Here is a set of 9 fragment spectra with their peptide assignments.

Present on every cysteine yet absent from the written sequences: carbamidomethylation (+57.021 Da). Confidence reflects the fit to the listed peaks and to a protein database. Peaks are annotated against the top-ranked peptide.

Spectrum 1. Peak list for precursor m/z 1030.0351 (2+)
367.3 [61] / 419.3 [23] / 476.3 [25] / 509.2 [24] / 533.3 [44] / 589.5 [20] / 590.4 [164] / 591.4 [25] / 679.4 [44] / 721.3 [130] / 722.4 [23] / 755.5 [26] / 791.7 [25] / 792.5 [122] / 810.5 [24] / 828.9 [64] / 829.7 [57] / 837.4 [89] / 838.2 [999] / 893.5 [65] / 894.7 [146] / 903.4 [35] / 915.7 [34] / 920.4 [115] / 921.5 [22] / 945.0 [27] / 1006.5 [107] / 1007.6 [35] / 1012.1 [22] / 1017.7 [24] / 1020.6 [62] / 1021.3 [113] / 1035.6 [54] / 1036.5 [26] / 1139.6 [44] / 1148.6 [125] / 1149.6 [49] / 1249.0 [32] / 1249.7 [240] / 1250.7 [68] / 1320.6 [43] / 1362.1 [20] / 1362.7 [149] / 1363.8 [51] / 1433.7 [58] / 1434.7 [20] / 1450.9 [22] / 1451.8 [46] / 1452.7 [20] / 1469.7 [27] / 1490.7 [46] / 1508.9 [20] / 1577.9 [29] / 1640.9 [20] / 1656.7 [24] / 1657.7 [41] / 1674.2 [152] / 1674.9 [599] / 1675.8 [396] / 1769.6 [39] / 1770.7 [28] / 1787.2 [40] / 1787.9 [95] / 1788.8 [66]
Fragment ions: 419.3 is y3 | 476.3 is y4 | 533.3 is y5 | 590.4 is y6 | 721.3 is y7 | 920.4 is y9 | 1035.6 is y10 | 1148.6 is y11 | 1362.7 is y13 | 1433.7 is y14 | 1490.7 is y15 | 1577.9 is y16 | 1674.9 is y17 | 838.2 is y17^2+ | 894.7 is y18^2+ | 810.5 is b9 | 1139.6 is b12 | 1469.7 is b15 | 1640.9 is b18 | 903.4 is y9-17 | 1656.7 is y17-18 | 367.3 is b4-18 | 679.4 is b8-18 | 893.5 is b10-18 | 1006.5 is b11-18 | 1451.8 is b15-18 | 1508.9 is b16-18 | 792.5 is y8 or b9-18 | 1249.7 is y12 or b13-18 | 1787.9 is y18 or b19 | 1021.3 is p-18^2+ | 591.4 is y6 isotope | 722.4 is y7 isotope | 921.5 is y9 isotope | 1007.6 is b11-18 isotope | 1036.5 is y10 isotope | 1149.6 is y11 isotope | 1363.8 is y13 isotope | 1434.7 is y14 isotope | 1675.8 is y17 isotope
Best candidate: VATIPSGALTLDQAMGGGFPR (prob. 99%)

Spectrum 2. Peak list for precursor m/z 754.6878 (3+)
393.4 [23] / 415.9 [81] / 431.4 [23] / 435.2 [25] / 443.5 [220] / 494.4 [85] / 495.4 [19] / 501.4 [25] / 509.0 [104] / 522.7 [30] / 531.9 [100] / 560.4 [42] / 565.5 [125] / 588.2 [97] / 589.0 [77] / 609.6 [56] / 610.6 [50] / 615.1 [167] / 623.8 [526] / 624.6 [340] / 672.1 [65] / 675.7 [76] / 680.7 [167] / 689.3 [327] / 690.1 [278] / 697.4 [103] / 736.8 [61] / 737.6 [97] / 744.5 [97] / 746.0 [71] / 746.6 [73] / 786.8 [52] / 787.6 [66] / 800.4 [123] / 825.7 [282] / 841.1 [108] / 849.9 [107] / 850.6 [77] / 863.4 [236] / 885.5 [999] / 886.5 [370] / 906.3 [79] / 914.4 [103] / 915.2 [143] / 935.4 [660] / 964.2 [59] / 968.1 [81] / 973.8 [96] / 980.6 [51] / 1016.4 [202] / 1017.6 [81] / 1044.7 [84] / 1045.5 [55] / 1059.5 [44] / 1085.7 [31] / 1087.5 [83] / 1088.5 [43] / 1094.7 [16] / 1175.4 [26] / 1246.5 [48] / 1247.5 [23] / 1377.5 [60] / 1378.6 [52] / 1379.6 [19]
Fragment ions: 431.4 is y3 | 560.4 is y4 | 689.3 is y5 | 885.5 is y7 | 443.5 is y7^2+ | 1016.4 is y8 | 509.0 is y8^2+ | 1087.5 is y9 | 863.4 is b7 | 531.9 is b9^2+ | 1175.4 is b10 | 588.2 is b10^2+ | 1246.5 is b11 | 623.8 is b11^2+ | 1377.5 is b12 | 787.6 is b14^2+ | 522.7 is b9-18^2+ | 615.1 is b11-18^2+ | 1044.7 is b18^2+ or y18-18^2+ | 886.5 is y7 isotope | 1017.6 is y8 isotope | 1088.5 is y9 isotope | 1247.5 is b11 isotope | 1378.6 is b12 isotope
Best candidate: RM(+15.99)DESIDQALAMPVEEQQR (prob. 99%)

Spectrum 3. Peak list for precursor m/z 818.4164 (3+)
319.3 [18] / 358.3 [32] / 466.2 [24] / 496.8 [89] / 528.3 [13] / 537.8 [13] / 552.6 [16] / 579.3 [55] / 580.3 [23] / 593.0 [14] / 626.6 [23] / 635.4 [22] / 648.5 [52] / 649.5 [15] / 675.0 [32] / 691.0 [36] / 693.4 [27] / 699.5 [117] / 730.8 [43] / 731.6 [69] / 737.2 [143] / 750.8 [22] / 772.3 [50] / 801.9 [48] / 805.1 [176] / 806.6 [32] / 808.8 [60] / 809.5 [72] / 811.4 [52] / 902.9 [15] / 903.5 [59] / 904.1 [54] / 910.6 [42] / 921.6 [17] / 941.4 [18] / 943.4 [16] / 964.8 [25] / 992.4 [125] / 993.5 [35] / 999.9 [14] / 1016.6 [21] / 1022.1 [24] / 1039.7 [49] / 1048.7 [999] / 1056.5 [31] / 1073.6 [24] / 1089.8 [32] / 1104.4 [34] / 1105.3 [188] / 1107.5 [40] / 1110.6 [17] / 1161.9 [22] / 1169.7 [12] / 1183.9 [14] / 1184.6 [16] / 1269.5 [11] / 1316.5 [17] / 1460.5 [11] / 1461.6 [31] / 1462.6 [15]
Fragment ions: 992.4 is y9 | 496.8 is y9^2+ | 675.0 is y12^2+ | 964.8 is y17^2+ | 1048.7 is y19^2+ | 699.5 is y19^3+ | 1105.3 is y20^2+ | 737.2 is y20^3+ | 1161.9 is y21^2+ | 358.3 is b3 | 1461.6 is b13 | 993.5 is y9 isotope | 1462.6 is b13 isotope
Best candidate: MIIPANINHTNLEPM(+15.99)CIGIASK (prob. 90%)

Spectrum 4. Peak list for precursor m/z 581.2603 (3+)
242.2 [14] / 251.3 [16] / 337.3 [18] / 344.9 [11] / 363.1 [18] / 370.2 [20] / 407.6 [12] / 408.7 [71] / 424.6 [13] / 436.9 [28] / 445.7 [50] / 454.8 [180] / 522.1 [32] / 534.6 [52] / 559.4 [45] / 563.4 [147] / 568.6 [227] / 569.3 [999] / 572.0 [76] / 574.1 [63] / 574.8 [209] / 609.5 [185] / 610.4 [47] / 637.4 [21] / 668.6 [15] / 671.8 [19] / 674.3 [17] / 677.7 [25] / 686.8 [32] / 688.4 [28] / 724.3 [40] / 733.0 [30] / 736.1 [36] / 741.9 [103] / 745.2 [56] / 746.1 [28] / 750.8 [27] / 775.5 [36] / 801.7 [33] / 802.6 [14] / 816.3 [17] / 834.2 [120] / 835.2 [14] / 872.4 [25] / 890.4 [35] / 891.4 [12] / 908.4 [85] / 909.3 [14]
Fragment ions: 637.4 is y5 | 724.3 is y6 | 908.4 is y8 | 454.8 is y8^2+ | 686.8 is y12^2+ | 750.8 is y14^2+ | 370.2 is b4 | 834.2 is b8 | 890.4 is y8-18 | 741.9 is y14-18^2+ | 408.7 is b8-18^2+ | 775.5 is b15-18^2+ | 569.3 is b6-18 or y10-18^2+ | 835.2 is b8 isotope | 891.4 is y8-18 isotope | 909.3 is y8 isotope
Best candidate: LQGACGSCPSSTM(+15.99)TLR (prob. 90%)

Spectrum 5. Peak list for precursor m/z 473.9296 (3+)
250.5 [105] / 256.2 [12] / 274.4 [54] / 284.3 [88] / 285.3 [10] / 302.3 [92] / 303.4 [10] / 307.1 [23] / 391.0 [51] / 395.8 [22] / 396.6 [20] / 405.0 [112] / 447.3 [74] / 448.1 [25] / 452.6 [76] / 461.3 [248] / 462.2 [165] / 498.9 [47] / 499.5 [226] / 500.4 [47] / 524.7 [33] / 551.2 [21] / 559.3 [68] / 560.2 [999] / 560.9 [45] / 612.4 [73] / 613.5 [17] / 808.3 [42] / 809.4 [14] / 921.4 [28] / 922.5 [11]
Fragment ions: 499.5 is y5 | 250.5 is y5^2+ | 612.4 is y6 | 524.7 is y10^2+ | 560.2 is y11^2+ | 302.3 is b2 | 808.3 is b7 | 405.0 is b7^2+ | 921.4 is b8 | 461.3 is b8^2+ | 395.8 is b7-18^2+ | 500.4 is y5 isotope | 613.5 is y6 isotope | 809.4 is b7 isotope | 922.5 is b8 isotope
Best candidate: DWAHQGLLPGVVK (prob. 90%)

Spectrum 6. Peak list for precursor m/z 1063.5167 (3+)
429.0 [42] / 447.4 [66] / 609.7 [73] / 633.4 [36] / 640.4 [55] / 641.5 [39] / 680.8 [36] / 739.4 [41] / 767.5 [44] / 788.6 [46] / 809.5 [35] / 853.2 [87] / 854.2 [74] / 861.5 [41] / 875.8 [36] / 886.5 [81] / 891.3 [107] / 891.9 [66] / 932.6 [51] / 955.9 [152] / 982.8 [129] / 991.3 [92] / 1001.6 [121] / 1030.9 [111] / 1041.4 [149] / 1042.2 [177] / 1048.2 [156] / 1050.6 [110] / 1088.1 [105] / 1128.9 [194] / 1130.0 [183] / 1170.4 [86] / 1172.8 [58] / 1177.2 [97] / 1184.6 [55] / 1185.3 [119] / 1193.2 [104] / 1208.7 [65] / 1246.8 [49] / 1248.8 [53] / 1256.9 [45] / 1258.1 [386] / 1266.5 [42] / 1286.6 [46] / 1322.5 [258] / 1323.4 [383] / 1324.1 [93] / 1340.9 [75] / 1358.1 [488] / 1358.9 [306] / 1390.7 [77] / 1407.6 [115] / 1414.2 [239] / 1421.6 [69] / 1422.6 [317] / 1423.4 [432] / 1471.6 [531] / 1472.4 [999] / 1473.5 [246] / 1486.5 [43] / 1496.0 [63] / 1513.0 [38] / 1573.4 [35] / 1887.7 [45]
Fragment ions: 640.4 is y6 | 739.4 is y7 | 853.2 is y8 | 809.5 is y14^2+ | 891.3 is y15^2+ | 955.9 is y16^2+ | 991.3 is y17^2+ | 1128.9 is y19^2+ | 1193.2 is y20^2+ | 1258.1 is y21^2+ | 1322.5 is y22^2+ | 1358.1 is y23^2+ | 1422.6 is y24^2+ | 1471.6 is y25^2+ | 1030.9 is y26^3+ | 932.6 is b8 | 1208.7 is b10 | 1248.8 is y21-18^2+ | 1390.7 is b12-18 | 1423.4 is b24-18^2+
Best candidate: VM(+15.99)VEAEEQYLAEYWTQHLVNVVQSHLG (prob. 99%)

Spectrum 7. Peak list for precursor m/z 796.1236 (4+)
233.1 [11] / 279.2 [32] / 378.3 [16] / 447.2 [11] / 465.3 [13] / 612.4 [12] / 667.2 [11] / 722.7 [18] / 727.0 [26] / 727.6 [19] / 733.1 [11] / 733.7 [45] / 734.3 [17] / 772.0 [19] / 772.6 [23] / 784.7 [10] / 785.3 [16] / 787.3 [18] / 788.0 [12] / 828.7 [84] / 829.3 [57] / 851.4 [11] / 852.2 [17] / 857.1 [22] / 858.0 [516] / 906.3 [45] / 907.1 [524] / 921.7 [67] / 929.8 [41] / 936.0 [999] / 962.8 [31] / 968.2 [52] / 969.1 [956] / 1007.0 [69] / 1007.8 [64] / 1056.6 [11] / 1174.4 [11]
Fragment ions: 772.6 is y7 | 921.7 is y17^2+ | 733.7 is y20^3+ | 828.7 is y23^3+ | 279.2 is b2
Best candidate: YDVSFSLGDSLRPGCTHDASDEAQLAELK (prob. 90%)

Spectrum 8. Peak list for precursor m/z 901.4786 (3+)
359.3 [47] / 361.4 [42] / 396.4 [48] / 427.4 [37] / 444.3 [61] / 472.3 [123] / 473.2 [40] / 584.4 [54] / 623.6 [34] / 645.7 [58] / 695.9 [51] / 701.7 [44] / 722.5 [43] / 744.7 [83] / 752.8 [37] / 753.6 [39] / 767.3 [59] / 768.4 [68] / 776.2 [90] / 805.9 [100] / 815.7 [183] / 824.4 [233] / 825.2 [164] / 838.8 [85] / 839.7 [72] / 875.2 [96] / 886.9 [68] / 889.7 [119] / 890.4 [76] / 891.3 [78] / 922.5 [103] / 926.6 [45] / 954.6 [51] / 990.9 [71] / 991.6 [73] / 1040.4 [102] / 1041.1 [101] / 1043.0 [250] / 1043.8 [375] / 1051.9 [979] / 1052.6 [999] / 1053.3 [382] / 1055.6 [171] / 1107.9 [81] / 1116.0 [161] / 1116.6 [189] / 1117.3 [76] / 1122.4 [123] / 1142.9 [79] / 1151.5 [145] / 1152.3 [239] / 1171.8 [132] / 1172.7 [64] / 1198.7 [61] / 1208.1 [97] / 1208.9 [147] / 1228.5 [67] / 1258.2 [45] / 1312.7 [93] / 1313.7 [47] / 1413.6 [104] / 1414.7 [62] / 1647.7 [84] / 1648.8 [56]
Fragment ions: 361.4 is y3 | 722.5 is y6 | 922.5 is y8 | 1198.7 is y10 | 1312.7 is y11 | 1413.6 is y12 | 776.2 is y13^2+ | 1647.7 is y14 | 875.2 is y15^2+ | 1051.9 is y19^2+ | 1116.0 is y20^2+ | 1151.5 is y21^2+ | 1208.1 is y22^2+ | 805.9 is y22^3+ | 838.8 is y23^3+ | 472.3 is b5 | 954.6 is b10 | 1055.6 is b11 | 645.7 is b13^2+ | 752.8 is b15^2+ | 891.3 is b17^2+ | 990.9 is b19^2+ | 1040.4 is b20^2+ | 1122.4 is b21^2+ | 1171.8 is b22^2+ | 1043.0 is y19-18^2+ | 444.3 is a5 | 824.4 is y14^2+ or b9-17 | 473.2 is b5 isotope | 1313.7 is y11 isotope | 1414.7 is y12 isotope | 1648.8 is y14 isotope
Best candidate: GMVLAKPGSITPHTNFEAEVYVLTK (prob. 99%)

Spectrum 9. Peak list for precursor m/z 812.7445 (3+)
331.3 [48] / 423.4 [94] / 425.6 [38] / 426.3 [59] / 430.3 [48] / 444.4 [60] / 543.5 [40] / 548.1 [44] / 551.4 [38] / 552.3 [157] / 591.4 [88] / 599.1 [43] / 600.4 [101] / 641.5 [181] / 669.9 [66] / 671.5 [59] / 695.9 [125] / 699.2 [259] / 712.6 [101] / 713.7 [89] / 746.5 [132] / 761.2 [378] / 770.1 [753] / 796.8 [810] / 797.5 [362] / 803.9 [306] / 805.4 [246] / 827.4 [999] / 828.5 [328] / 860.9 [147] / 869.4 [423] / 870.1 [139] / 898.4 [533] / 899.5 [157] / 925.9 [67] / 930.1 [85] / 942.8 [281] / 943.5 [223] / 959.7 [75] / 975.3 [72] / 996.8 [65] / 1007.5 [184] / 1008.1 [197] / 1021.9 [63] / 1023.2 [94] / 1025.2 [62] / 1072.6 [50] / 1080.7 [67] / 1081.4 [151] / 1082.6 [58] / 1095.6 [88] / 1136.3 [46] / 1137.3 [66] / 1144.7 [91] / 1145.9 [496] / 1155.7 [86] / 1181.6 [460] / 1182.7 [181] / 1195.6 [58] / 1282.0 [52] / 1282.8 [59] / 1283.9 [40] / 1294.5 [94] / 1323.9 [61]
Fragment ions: 423.4 is y3 | 552.3 is y4 | 699.2 is y5 | 827.4 is y7 | 898.4 is y8 | 1155.7 is y11 | 671.5 is y12^2+ | 426.3 is b4 | 1095.6 is b10 | 641.5 is b11^2+ | 669.9 is b12^2+ | 770.1 is b14^2+ | 805.4 is b15^2+ | 942.8 is b18^2+ | 1007.5 is b19^2+ | 1145.9 is b21^2+ | 761.2 is b14-18^2+ | 860.9 is b17-17^2+ or b17-18^2+ | 869.4 is b8 or b17^2+ | 1081.4 is b20^2+ or y10-17 | 828.5 is y7 isotope | 899.5 is y8 isotope
Best candidate: GRDPVTNEILWGSLAGAFEFEK (prob. 99%)

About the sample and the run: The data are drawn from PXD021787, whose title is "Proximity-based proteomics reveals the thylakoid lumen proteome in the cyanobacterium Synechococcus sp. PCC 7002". Species listed for the study: Synechococcus sp. and Picosynechococcus sp. PCC 7002. APEX2 proximity labelling was used to map the thylakoid lumen proteome of the cyanobacterium Synechococcus sp. PCC 7002. Biotinylated proteins from cells expressing lumen-targeted PsbU-APEX2 were compared with those from cells expressing cytoplasmic GFP-APEX2 (two independent samples each) by label-free proteomics. Protease used: trypsin. Measurements were performed with Q Exactive HF-X as the instrument. Fragments were measured at unit resolution, so match them within 0.5 m/z.